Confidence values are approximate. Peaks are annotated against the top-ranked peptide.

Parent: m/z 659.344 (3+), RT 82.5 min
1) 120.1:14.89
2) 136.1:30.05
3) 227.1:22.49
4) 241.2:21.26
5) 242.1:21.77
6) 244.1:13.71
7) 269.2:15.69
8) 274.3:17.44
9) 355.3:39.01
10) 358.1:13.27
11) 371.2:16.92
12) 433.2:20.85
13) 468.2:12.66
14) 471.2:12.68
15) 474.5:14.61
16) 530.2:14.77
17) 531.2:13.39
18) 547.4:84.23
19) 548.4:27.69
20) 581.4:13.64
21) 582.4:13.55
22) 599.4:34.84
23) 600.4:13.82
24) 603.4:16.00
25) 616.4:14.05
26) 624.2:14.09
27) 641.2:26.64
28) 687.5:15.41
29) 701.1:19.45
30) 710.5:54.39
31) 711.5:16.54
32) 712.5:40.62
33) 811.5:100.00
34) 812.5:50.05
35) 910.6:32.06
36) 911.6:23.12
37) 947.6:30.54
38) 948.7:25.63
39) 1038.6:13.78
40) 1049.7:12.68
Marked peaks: 547.4 (y4), 274.3 (y4++), 710.5 (y5 +Y), 811.5 (y6 +T), 910.6 (y7 +V), 1038.6 (y8 +Q), 242.1 (b2 +IQ), 371.2 (b3 +E), 599.4 (b5 +LD), 712.5 (b6 +L), 433.2 (y3-NH3), 581.4 (b5-H2O), 120.1 (F immonium), 136.1 (Y immonium), 548.4 (y4 13C), 600.4 (b5 13C), 711.5 (y5 13C), 812.5 (y6 13C), 911.6 (y7 13C)
Interpretation: IQELDLPEQVTYPQFR
Confidence: 99%
Close rivals: n/a
Modifications: none | Elemental formula: C90H138N22O28 | Calculated mass: 1975.0051 Da | Backbone bonds with an ion: 9 of 15 | Protein match: Calmodulin (TGME49_305050, A0A125YT26) | Protein positions: 41-56 | Protein's organism: Toxoplasma gondii | Order taken from the database: I1-Q2, L4-D5, P7-E8, P13-R16

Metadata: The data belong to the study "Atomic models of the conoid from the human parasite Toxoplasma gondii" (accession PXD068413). Material from Toxoplasma gondii was analysed. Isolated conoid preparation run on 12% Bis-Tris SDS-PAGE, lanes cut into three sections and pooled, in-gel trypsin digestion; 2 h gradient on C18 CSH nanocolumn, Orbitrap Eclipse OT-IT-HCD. Proteolysis: trypsin. MS/MS acquired on Orbitrap Eclipse. The fragment scans are low resolution (about ±0.5 m/z).